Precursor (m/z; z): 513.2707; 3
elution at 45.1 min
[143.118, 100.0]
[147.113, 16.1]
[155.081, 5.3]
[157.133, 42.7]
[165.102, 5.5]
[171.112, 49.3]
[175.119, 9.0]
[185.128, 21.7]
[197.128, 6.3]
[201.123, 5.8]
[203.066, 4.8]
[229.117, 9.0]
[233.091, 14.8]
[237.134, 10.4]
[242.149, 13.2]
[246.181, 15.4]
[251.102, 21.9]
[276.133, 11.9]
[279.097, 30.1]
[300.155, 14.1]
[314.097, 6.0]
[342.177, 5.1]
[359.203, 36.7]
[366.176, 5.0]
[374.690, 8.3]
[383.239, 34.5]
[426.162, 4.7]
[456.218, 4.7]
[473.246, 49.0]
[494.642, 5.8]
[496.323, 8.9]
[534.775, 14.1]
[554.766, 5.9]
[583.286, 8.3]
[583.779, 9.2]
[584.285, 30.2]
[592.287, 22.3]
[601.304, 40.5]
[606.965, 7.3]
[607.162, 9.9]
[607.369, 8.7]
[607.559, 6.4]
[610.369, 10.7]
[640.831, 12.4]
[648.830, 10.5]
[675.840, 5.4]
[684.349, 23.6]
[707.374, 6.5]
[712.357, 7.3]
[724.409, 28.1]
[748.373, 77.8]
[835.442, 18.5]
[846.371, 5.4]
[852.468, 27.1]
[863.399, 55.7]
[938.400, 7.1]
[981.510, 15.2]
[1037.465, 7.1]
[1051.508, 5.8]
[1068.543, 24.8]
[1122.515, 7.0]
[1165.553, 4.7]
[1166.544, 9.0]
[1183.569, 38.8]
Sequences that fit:
1) AVALDSEQNNIHVK (prob. 0.99)
Modifications: none
Chemical formula: C65H108N20O23
Theoretical neutral mass: 1536.7896 Da
Precursor mass error: +0.4 ppm
Bond coverage: 12 of 13
Protein match: Transcription elongation factor SPT5 (SUPT5H, O00267)
Residues: 584-597
Order taken from the database: A1-V2
Matched peaks:
[143.118, 100.0] <a2>
[147.113, 16.1] <y1>
[155.081, 5.3] <?>
[157.133, 42.7] <AL-CO internal>
[165.102, 5.5] <?>
[171.112, 49.3] <b2>
[175.119, 9.0] <?>
[185.128, 21.7] <AL internal>
[197.128, 6.3] <?>
[201.123, 5.8] <LD-CO internal>
[203.066, 4.8] <DS internal>
[229.117, 9.0] <LD internal>
[233.091, 14.8] <?>
[237.134, 10.4] <HV internal>
[242.149, 13.2] <b3>
[246.181, 15.4] <y2>
[251.102, 21.9] <?>
[276.133, 11.9] <?>
[279.097, 30.1] <?>
[300.155, 14.1] <ALD internal>
[314.097, 6.0] <?>
[342.177, 5.1] <NNI internal>
[359.203, 36.7] <?>
[366.176, 5.0] <?>
[374.690, 8.3] <?>
[383.239, 34.5] <y3>
[426.162, 4.7] <?>
[456.218, 4.7] <?>
[473.246, 49.0] <?>
[494.642, 5.8] <?>
[496.323, 8.9] <y4>
[534.775, 14.1] <y9 2+>
[554.766, 5.9] <?>
[583.286, 8.3] <y10-H2O 2+>
[583.779, 9.2] <y10-NH3 2+>
[584.285, 30.2] <?>
[592.287, 22.3] <y10 2+>
[601.304, 40.5] <?>
[606.965, 7.3] <?>
[607.162, 9.9] <?>
[607.369, 8.7] <?>
[607.559, 6.4] <?>
[610.369, 10.7] <y5>
[640.831, 12.4] <?>
[648.830, 10.5] <y11 2+>
[675.840, 5.4] <y12-NH3 2+>
[684.349, 23.6] <y12 2+>
[707.374, 6.5] <?>
[712.357, 7.3] <?>
[724.409, 28.1] <y6>
[748.373, 77.8] <?>
[835.442, 18.5] <y7-NH3>
[846.371, 5.4] <?>
[852.468, 27.1] <y7>
[863.399, 55.7] <?>
[938.400, 7.1] <?>
[981.510, 15.2] <y8>
[1037.465, 7.1] <?>
[1051.508, 5.8] <y9-NH3>
[1068.543, 24.8] <y9>
[1122.515, 7.0] <?>
[1165.553, 4.7] <y10-H2O>
[1166.544, 9.0] <y10-NH3>
[1183.569, 38.8] <y10>

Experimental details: Organism of origin: Homo sapiens. The sample: strain: NB4; material: cells; medium: RPMI-1640; method: label-free nanoLC-MS/MS, Q Exactive, Top10 HCD. MS/MS fragmentation: HCD.